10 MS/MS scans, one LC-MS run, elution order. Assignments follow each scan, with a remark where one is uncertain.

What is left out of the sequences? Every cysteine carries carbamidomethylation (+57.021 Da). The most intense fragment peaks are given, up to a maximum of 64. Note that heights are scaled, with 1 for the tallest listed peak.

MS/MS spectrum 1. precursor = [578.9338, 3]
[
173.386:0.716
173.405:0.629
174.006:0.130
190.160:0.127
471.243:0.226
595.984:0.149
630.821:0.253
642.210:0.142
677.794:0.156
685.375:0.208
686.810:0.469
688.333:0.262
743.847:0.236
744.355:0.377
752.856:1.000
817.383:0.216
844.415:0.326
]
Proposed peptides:
1. TEEDGMHHLGGAVPER (90%)
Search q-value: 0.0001
Measured neutral mass: 1733.780 Da
What each peak is:
* 752.856 = y14(2+)
* 744.355 = y14-17(2+)
* 688.333 = y13(2+)
* 630.821 = y12(2+)
* 743.847 = y14-18(2+)
* 817.383 = y15(2+)
* 685.375 = y7

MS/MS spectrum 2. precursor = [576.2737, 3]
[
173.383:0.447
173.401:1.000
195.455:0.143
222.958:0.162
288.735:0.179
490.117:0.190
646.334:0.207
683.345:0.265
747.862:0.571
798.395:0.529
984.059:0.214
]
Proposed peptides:
1. MTEADSDEKRLEFR (60%)
2. none of these (40%)
Measured neutral mass: 1725.799 Da
What each peak is:
* 747.862 = y12(2+)
* 798.395 = y13(2+)
* 683.345 = y11(2+)

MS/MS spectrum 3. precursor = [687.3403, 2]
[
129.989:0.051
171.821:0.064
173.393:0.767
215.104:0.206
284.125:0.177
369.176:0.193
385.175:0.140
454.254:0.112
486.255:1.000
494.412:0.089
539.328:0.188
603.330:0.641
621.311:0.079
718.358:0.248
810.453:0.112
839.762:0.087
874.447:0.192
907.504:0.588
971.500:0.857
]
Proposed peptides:
1. VDSTPGVDPIAM(+15.99)R (90%)
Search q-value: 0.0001
Measured neutral mass: 1372.666 Da
What each peak is:
* 486.255 = y9(2+)
* 971.500 = y9
* 603.330 = y5
* 907.504 = y9-64
* 718.358 = y6
* 215.104 = b2
* 369.176 = int(PGVD)
* 874.447 = y8
* 539.328 = y5-64
* 284.125 = b3-18
* 385.175 = b4-18
* 810.453 = y8-64
* 454.254 = y9-64(2+)

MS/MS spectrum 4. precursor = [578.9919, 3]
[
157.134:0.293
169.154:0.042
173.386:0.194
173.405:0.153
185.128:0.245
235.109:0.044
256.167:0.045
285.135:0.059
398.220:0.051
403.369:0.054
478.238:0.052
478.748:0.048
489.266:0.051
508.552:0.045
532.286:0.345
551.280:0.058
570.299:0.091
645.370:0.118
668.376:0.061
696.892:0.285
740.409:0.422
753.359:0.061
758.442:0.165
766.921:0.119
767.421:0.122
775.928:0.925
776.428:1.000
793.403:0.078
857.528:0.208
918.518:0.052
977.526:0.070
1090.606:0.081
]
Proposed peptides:
1. ALASGAGNHVVLLGAATGR (90%)
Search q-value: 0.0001
Measured neutral mass: 1733.954 Da
What each peak is:
* 776.428 = y17(2+) M+1
* 775.928 = y17(2+)
* 740.409 = y16(2+)
* 532.286 = y6
* 157.134 = a2
* 696.892 = y15(2+)
* 185.128 = b2
* 857.528 = y9
* 767.421 = y17-17(2+)
* 766.921 = y17-18(2+)
* 645.370 = y7
* 1090.606 = b12
* 977.526 = b11
* 668.376 = y14(2+)
* 489.266 = b11(2+)
* 256.167 = b3

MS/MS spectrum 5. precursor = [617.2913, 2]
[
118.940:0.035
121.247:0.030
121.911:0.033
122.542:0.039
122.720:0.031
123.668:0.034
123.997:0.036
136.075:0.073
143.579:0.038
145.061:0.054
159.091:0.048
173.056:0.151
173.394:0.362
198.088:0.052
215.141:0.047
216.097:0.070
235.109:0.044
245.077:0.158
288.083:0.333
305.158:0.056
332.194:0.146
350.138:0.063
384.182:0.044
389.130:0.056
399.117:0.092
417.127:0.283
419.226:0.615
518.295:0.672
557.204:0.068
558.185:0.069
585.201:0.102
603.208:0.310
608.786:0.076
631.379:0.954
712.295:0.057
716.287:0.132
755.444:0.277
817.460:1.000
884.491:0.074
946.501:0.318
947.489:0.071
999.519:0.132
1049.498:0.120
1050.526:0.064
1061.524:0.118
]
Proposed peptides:
1. DGDEWIVSGQK (99%)
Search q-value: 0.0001
Measured neutral mass: 1232.568 Da
What each peak is:
* 817.460 = y7
* 631.379 = y6
* 518.295 = y5
* 419.226 = y4
* 288.083 = b3
* 946.501 = y8
* 603.208 = b5
* 417.127 = b4
* 245.077 = int(DE)
* 173.056 = b2
* 332.194 = y3
* 716.287 = b6
* 1061.524 = y9
* 585.201 = b5-18
* 399.117 = b4-18
* 389.130 = a4
* 145.061 = a2
* 159.091 = imm. W

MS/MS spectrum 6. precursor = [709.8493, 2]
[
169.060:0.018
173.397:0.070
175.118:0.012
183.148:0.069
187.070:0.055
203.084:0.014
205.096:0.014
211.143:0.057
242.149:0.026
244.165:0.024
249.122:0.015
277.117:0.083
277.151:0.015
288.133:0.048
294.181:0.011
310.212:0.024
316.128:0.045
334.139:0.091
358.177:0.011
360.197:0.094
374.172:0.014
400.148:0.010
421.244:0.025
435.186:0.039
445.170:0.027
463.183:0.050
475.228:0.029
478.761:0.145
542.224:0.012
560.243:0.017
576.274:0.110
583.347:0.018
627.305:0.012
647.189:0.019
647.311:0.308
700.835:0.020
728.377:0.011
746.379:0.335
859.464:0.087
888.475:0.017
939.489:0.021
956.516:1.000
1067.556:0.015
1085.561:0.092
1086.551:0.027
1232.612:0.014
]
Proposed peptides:
1. EGFEPIVATDGQR (99%)
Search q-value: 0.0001
Measured neutral mass: 1417.684 Da
What each peak is:
* 956.516 = y9
* 746.379 = y7
* 647.311 = y6
* 478.761 = y9(2+)
* 576.274 = y5
* 360.197 = y3
* 1085.561 = y10
* 334.139 = b3
* 859.464 = y8
* 277.117 = int(FE)
* 183.148 = int(PI-28)
* 211.143 = int(PI)
* 187.070 = b2
* 463.183 = b4
* 316.128 = b3-18
* 435.186 = a4
* 475.228 = y4
* 445.170 = b4-18
* 310.212 = int(PIV)
* 939.489 = y9-17
* 700.835 = p-18(2+)
* 169.060 = b2-18
* 560.243 = b5
* 249.122 = int(FE-28)
* 1067.556 = y10-18
* 1232.612 = y11
* 374.172 = int(FEP)
* 205.096 = int(GF)
* 542.224 = b5-18
* 175.118 = y1
* 728.377 = y7-18

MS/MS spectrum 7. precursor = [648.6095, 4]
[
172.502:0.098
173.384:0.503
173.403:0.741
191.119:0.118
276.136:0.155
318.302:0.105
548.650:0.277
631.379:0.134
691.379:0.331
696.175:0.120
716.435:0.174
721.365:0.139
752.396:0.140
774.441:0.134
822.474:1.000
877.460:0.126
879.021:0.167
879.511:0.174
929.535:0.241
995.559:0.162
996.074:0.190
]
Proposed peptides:
1. AFGVEVMTLPDGLVIHGGLRPGSLR (90%)
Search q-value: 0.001
Measured neutral mass: 2590.409 Da
What each peak is:
* 822.474 = y16(2+)
* 548.650 = y16(3+)
* 929.535 = y18(2+)
* 716.435 = y14(2+)
* 879.021 = y17(2+)
* 276.136 = b3
* 631.379 = y12(2+)
* 191.119 = a2

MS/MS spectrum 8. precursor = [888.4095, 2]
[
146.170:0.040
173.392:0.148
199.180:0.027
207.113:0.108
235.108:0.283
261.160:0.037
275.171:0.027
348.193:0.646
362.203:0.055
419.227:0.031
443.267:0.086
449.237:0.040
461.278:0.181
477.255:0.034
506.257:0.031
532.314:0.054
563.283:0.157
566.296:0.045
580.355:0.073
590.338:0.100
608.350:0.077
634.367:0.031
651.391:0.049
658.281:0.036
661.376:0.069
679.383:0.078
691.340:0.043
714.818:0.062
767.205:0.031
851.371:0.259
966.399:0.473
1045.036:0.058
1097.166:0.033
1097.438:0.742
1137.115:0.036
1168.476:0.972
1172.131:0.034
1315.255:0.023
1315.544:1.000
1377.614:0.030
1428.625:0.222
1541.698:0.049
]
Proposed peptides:
1. SFLLFAMDCQGGSSGAK (99%)
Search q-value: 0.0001
Measured neutral mass: 1774.804 Da
What each peak is:
* 1315.544 = y13
* 1168.476 = y12
* 1097.438 = y11
* 348.193 = b3
* 966.399 = y10
* 235.108 = b2
* 851.371 = y9
* 1428.625 = y14
* 461.278 = b4
* 563.283 = y7
* 207.113 = a2
* 590.338 = b5-18
* 443.267 = b4-18
* 679.383 = b6
* 608.350 = b5
* 580.355 = a5
* 661.376 = b6-18
* 714.818 = y14(2+)
* 362.203 = y4
* 651.391 = a6
* 691.340 = y8
* 449.237 = y5
* 261.160 = int(FL)
* 658.281 = y13(2+)
* 506.257 = y6
* 275.171 = y3

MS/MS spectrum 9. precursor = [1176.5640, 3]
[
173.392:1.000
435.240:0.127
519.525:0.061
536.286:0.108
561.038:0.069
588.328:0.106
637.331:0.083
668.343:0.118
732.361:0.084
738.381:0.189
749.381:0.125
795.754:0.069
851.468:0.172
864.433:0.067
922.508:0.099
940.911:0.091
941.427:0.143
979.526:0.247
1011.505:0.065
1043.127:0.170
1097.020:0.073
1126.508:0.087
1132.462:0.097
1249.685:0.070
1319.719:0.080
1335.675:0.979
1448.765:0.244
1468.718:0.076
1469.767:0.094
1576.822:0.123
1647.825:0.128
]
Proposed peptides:
1. ISTFSNVDFDSYFSGNVAQICPVGALTTTPYR (90%)
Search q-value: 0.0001
Measured neutral mass: 3526.670 Da
What each peak is:
* 1335.675 = y12
* 979.526 = y9
* 1448.765 = y13
* 738.381 = y6
* 851.468 = y7
* 435.240 = y3
* 749.381 = b7
* 1576.822 = y14
* 668.343 = y12(2+)
* 536.286 = y4
* 588.328 = y11(2+)
* 922.508 = y8
* 1126.508 = b10
* 732.361 = b7-17
* 637.331 = y5

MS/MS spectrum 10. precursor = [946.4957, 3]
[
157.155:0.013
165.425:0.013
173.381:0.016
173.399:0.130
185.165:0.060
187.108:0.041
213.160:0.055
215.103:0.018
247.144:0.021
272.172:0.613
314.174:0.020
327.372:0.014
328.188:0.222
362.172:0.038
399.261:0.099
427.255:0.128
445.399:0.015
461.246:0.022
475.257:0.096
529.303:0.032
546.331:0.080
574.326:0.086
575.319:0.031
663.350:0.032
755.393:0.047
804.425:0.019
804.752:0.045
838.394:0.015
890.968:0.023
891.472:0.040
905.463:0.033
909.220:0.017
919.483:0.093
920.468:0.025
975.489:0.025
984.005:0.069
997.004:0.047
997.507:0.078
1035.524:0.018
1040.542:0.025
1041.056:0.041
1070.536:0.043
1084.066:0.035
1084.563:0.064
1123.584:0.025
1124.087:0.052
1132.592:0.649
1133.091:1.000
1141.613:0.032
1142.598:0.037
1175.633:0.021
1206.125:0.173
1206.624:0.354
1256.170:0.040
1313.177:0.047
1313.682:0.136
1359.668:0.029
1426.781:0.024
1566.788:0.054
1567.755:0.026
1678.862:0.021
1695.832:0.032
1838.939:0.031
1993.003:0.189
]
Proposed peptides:
1. LVDVFPSLEGPEQITAHVLEYLDPR (99%)
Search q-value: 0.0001
Measured neutral mass: 2836.465 Da
What each peak is:
* 1133.091 = y20(2+) M+1
* 1132.592 = y20(2+)
* 272.172 = y2
* 1206.624 = y21(2+) M+1
* 328.188 = b3
* 1206.125 = y21(2+)
* 1313.682 = y11
* 427.255 = b4
* 399.261 = a4
* 919.483 = y16(2+)
* 574.326 = b5
* 546.331 = a5
* 984.005 = y17(2+)
* 1084.563 = y19(2+) M+1
* 185.165 = a2
* 213.160 = b2
* 1124.087 = y20-17(2+)
* 1313.177 = y23(2+)
* 187.108 = int(VD-28)
* 891.472 = y15(2+) M+1
* 362.172 = int(DVF)
* 1084.066 = y19(2+)
* 905.463 = y7
* 1141.613 = y9
* 663.350 = y5
* 975.489 = y17-17(2+)
* 1040.542 = y18(2+)
* 1123.584 = y9-18
* 1426.781 = y12
* 890.968 = y15(2+)
* 247.144 = int(VF)
* 1678.862 = b16-18
* 314.174 = int(VDV)
* 215.103 = int(VD)

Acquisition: Biological source: Ferrimicrobium acidiphilum DSM 19497. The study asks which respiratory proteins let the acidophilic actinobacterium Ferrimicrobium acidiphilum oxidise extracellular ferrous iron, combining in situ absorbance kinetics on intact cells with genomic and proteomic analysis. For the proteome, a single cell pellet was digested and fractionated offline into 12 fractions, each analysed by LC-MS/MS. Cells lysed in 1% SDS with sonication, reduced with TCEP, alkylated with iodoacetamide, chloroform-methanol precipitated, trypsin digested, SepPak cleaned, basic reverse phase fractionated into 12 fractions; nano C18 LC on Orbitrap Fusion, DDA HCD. Conditions of this sample: run type: fraction series; strain: DSM 19497; material: cells; fraction: basic reverse phase fraction 04. Digestion of the proteins employed trypsin. Measured on Orbitrap Fusion (HCD).